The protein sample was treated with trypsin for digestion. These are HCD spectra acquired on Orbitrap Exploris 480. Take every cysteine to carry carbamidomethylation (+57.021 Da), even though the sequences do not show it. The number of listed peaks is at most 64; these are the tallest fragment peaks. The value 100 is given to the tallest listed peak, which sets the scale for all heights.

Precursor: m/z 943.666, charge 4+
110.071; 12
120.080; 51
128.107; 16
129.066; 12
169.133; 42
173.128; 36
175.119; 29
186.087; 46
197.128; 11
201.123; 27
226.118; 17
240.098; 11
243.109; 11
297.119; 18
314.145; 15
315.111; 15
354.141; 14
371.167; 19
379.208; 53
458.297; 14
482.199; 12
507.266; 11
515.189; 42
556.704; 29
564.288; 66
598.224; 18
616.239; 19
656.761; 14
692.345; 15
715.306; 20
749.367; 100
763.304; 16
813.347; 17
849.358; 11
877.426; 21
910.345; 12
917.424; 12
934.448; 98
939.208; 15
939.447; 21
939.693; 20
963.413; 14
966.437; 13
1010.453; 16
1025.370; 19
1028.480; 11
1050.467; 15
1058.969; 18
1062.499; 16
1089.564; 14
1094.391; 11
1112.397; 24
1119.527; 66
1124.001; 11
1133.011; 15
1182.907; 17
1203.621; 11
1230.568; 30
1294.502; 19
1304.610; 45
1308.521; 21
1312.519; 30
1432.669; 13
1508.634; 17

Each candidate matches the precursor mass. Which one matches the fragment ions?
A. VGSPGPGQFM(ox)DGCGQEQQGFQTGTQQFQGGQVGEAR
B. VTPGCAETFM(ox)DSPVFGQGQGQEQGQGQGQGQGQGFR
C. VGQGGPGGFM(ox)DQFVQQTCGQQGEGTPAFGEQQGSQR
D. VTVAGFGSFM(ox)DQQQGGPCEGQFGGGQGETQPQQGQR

Choose B, VTPGCAETFM(ox)DSPVFGQGQGQEQGQGQGQGQGQGFR.

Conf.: 99%
Peak labels: 749.367 -> y7, 934.448 -> y9, 564.288 -> y5, 1119.527 -> y11, 379.208 -> y3, 120.080 -> F immonium, 186.087 -> internal-GQ, 1304.610 -> y13, 515.189 -> internal-PGCAE, 169.133 -> internal-PV-CO, 173.128 -> a2, 1230.568 -> y24++, 1312.519 -> b12, 175.119 -> y1, 201.123 -> b2, 877.426 -> y8, 715.306 -> b7, 371.167 -> internal-GQGQ, 1294.502 -> b12-H2O, 616.239 -> internal-PGCAET, 1058.969 -> y21++, 1508.634 -> b14, 1062.499 -> y10, 314.145 -> internal-QGQ, 315.111 -> internal-PGC, 1050.467 -> y21-NH3++, 692.345 -> y6, 963.413 -> b9, 966.437 -> y19++, 1432.669 -> y14, 917.424 -> y9-NH3, 197.128 -> internal-PV, 1124.001 -> y22-NH3++, 243.109 -> internal-GQG, 507.266 -> y4